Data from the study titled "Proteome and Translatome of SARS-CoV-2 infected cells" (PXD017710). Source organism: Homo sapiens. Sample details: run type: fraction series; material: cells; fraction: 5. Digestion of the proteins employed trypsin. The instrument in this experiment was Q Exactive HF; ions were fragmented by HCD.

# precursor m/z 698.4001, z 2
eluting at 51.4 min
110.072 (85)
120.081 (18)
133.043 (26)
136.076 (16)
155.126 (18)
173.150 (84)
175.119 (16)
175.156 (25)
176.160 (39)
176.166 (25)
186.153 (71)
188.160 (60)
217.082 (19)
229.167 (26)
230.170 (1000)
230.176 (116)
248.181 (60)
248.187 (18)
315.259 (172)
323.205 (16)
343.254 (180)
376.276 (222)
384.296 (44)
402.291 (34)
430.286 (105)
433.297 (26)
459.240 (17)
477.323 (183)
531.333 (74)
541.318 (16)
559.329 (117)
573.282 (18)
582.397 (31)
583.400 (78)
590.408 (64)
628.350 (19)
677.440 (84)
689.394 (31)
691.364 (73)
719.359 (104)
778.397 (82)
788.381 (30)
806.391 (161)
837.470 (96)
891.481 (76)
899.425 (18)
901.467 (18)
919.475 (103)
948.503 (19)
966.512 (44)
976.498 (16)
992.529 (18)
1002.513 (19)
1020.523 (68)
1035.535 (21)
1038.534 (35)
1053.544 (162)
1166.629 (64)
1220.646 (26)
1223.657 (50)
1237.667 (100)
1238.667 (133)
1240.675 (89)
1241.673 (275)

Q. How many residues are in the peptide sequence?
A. Peptide length = 8 residues.

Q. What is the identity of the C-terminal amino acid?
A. Lysine, i.e. K.

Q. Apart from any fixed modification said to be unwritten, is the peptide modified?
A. Yes, the peptide carries a TMT 6/10/11-plex tag on the N-terminus, carbamidomethylation on C4 and a TMT 6/10/11-plex tag on K8.

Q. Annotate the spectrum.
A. 376.276: y(1) | 477.323: y(2) | 590.408: y(3) | 677.440: y(4) | 837.470: y(5) | 966.512: y(6) | 1053.544: y(7) | 343.254: b(1) | 430.286: b(2) | 559.329: b(3) | 719.359: b(4) | 806.391: b(5) | 919.475: b(6) | 1020.523: b(7) | 948.503: y(6)-H2O | 1035.535: y(7)-H2O | 541.318: b(3)-H2O | 788.381: b(5)-H2O | 901.467: b(6)-H2O | 1002.513: b(7)-H2O | 315.259: a(1) | 402.291: a(2) | 531.333: a(3) | 691.364: a(4) | 778.397: a(5) | 891.481: a(6) | 992.529: a(7) | 689.394: parent-H2O^2+ | 217.082: int SE | 133.043: immonium C(cam) | 230.170: cleaved tag

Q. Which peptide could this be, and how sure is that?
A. (tmt)-LSEC(cam)SLTK(tmt) (confidence 99%)